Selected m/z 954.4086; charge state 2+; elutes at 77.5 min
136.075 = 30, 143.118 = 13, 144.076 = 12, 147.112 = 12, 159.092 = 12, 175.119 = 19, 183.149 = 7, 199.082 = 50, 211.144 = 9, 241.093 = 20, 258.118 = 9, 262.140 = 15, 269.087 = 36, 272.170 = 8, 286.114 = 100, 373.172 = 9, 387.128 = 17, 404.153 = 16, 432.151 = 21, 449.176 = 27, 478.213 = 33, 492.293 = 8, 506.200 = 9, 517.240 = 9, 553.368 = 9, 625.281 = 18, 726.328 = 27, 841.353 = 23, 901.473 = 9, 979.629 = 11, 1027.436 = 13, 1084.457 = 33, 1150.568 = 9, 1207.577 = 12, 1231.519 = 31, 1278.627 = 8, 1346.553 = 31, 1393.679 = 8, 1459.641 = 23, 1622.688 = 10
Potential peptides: {"[Carbamidomethyl]-NNYLDFGWDTFSEDK": "low, 60%"}
Measured neutral mass: 1906.803 Da
Ions assigned:
136.075 = 30 Y immonium, 143.118 = 13 ?, 144.076 = 12 a1, 147.112 = 12 y1, 159.092 = 12 W immonium, 175.119 = 19 ?, 183.149 = 7 ?, 199.082 = 50 ?, 211.144 = 9 ?, 241.093 = 20 ?, 258.118 = 9 a2, 262.140 = 15 y2, 269.087 = 36 b2-NH3, 272.170 = 8 ?, 286.114 = 100 b2, 373.172 = 9 y3-H2O, 387.128 = 17 ?, 404.153 = 16 ?, 432.151 = 21 b3-NH3, 449.176 = 27 b3, 478.213 = 33 y4, 492.293 = 8 ?, 506.200 = 9 int DFGW, 517.240 = 9 ?, 553.368 = 9 ?, 625.281 = 18 y5, 726.328 = 27 y6, 841.353 = 23 y7, 901.473 = 9 ?, 979.629 = 11 ?, 1027.436 = 13 y8, 1084.457 = 33 y9, 1150.568 = 9 ?, 1207.577 = 12 ?, 1231.519 = 31 y10, 1278.627 = 8 ?, 1346.553 = 31 y11, 1393.679 = 8 ?, 1459.641 = 23 y12, 1622.688 = 10 y13

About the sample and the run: The sample originates from Phaeodactylum tricornutum. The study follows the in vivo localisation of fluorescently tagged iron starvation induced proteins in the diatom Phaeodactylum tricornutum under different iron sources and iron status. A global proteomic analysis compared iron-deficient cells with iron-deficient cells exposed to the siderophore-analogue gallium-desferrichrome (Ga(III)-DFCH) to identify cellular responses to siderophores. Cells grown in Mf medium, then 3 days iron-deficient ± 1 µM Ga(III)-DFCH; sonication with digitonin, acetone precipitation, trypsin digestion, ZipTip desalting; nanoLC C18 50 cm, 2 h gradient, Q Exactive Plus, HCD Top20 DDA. Digested with trypsin. Spectrometer: Q Exactive Plus.